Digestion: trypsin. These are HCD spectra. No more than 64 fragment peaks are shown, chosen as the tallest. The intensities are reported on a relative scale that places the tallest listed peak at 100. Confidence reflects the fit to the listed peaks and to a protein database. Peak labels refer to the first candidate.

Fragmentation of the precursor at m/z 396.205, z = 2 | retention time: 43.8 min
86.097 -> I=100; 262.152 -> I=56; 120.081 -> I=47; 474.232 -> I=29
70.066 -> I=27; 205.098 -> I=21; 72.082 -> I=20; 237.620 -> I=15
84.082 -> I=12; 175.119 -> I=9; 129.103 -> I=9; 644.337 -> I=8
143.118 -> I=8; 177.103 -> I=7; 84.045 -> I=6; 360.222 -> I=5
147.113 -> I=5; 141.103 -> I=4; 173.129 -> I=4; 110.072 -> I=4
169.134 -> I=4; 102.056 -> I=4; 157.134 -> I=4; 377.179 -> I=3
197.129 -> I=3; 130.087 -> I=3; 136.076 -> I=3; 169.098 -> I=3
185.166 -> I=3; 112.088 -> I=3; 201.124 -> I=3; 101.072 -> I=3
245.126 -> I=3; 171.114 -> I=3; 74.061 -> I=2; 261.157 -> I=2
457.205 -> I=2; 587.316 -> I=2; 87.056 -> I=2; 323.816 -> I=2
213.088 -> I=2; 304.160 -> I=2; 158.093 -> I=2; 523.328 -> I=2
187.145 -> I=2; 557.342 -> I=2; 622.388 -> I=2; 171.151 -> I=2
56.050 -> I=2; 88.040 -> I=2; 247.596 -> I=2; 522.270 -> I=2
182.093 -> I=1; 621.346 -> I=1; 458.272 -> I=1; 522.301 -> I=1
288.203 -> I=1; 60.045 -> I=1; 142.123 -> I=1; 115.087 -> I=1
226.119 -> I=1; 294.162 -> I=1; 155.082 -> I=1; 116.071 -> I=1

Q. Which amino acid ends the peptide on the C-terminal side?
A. R = arginine.

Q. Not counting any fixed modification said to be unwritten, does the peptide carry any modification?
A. No, there is none to report.

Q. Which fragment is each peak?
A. 175.12: y1 | 262.15: y2 | 377.18: y3 | 474.23: y4 | 237.62: y4++ | 587.32: y5 | 294.16: y5++ | 644.34: y6 | 205.10: b2 | 158.09: y1-NH3 | 245.13: y2-NH3 | 457.21: y4-NH3 | 177.10: a2 | 143.12: int GL-CO | 171.11: int GL | 213.09: int PD | 60.05: S immonium | 70.07: P immonium | 86.10: L/I immonium | 88.04: D immonium | 112.09: R-NH3 immonium | 120.08: F immonium

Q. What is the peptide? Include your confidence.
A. FGLPDSR [99%]

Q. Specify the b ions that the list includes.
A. b2.

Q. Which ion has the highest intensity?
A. m/z 86.097 = L/I immonium; the immonium ion of leucine or isoleucine.

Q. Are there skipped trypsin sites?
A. None were missed.

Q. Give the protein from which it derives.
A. Rab3 GTPase-activating protein non-catalytic subunit (RAB3GAP2, Q9H2M9), residues 378 to 384.